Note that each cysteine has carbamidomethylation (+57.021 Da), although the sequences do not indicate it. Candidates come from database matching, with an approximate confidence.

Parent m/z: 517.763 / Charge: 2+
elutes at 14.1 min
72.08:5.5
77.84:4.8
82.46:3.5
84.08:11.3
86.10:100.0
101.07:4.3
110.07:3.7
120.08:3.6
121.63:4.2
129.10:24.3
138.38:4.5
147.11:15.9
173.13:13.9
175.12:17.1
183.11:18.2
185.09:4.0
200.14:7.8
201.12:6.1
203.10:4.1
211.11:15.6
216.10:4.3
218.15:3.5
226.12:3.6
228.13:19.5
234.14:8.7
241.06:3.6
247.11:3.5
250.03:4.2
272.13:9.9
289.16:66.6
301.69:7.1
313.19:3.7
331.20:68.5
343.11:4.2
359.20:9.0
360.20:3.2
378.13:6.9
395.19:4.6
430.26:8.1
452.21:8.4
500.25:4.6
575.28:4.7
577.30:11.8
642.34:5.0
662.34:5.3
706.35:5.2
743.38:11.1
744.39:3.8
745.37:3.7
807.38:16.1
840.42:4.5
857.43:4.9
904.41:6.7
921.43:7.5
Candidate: LNTEM(ox)VPSK
Probability: 0.99
PTMs: oxidation on M5
Monoisotopic mass: 1033.5114 Da
Share of listed intensity explained: 61%
Cleavages seen: 8 of 8
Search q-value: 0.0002
Source protein: Pyruvate kinase (ASPBRDRAFT_29814, A0A1L9UMT3)
Organism: Aspergillus brasiliensis
Fragment matches:
86.10 immonium L/I
331.20 y3
129.10 y1-H2O
228.13 b2
807.38 y7
147.11 y1
211.11 b2-NH3
577.30 y5
84.08 immonium K-NH3
234.14 y2
452.21 y8-H2O++
430.26 y4
200.14 a2
921.43 y8
378.13 internal TEM(ox)
904.41 y8-NH3
72.08 immonium V
706.35 y6
642.34 y6-CH4SO
857.43 y8-CH4SO
395.19 y7-H2O++
216.10 internal NT
185.09 internal PS
313.19 y3-H2O
247.11 internal M(ox)V

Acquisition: Sample origin: Aspergillus brasiliensis CBS 101740. Sample details: strain: CBS 101740; material: conidia; treatment: pulsed light; dose: 1.24 J/cm2. Proteolysis was carried out with trypsin. MS instrument: Q Exactive HF.